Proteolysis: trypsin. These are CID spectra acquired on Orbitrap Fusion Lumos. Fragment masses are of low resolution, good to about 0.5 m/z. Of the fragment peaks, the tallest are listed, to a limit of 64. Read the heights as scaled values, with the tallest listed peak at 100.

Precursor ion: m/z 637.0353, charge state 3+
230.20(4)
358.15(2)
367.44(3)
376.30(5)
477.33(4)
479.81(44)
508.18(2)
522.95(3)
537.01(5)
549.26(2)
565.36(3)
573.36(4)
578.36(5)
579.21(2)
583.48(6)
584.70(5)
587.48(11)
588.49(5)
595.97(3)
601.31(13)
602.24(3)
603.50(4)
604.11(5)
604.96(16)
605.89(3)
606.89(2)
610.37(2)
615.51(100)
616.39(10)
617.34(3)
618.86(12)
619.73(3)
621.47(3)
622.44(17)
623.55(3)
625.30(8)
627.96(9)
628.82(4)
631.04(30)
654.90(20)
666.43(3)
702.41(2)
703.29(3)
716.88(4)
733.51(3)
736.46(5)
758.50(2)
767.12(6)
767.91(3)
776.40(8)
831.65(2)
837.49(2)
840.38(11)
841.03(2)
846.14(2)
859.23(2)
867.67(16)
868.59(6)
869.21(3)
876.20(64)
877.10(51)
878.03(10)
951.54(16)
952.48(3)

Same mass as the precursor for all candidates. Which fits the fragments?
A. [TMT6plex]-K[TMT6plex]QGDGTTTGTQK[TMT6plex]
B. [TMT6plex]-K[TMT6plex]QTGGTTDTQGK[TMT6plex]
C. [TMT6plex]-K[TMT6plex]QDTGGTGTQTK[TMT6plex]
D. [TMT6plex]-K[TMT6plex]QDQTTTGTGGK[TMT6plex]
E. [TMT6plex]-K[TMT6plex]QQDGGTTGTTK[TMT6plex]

E: [TMT6plex]-K[TMT6plex]QQDGGTTGTTK[TMT6plex]. Tally of matched b and y ions: 8 for A, 5 for B, 10 for C, 7 for D and 14 for E.

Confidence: 0.99
Identified fragments: 376.30 y1; 477.33 y2; 479.81 b4 2+; 537.01 b6 2+; 587.48 b1 or b7 2+; 631.04 precursor-H2O 3+; 666.43 b9 2+; 736.46 y5; 837.49 y6; 951.54 y8; 952.48 y8 M+1